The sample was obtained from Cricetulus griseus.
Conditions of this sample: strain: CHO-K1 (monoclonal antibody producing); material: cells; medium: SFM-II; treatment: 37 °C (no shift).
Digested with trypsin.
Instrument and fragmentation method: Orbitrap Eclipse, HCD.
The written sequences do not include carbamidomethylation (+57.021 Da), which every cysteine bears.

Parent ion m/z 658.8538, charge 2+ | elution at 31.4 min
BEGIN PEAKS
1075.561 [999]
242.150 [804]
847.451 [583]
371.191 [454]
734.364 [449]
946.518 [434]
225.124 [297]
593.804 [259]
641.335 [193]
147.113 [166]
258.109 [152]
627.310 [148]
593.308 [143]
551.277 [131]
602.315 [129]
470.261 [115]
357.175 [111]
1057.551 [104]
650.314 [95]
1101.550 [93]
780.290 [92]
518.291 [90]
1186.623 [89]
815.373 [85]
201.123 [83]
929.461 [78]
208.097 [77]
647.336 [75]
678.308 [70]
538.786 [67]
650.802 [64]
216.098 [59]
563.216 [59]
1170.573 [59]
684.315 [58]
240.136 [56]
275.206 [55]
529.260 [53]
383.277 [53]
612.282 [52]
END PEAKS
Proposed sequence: LQEVLSENEKK 0.99
Mods: none | Theoretical neutral mass: 1315.6983 Da | Matched intensity: 76% | Bond coverage: 9 of 10 | Protein match: Structural maintenance of chromosomes protein (Smc2, A0A9J7JAN7) | Position in protein: 263-273 | Taxon: Cricetulus griseus | Observed mass: 1315.693 Da
Fragment ions:
147.113,y1
201.123,int(LS)
225.124,b2-NH3
242.150,b2
258.109,int(QE)
275.206,y2
357.175,int(QEV)
371.191,b3
470.261,b4
518.291,y4
593.308,y10-H2O^2
593.804,y10-NH3^2
602.315,y10^2
647.336,y5
734.364,y6
847.451,y7
946.518,y8
1057.551,y9-H2O
1075.561,y9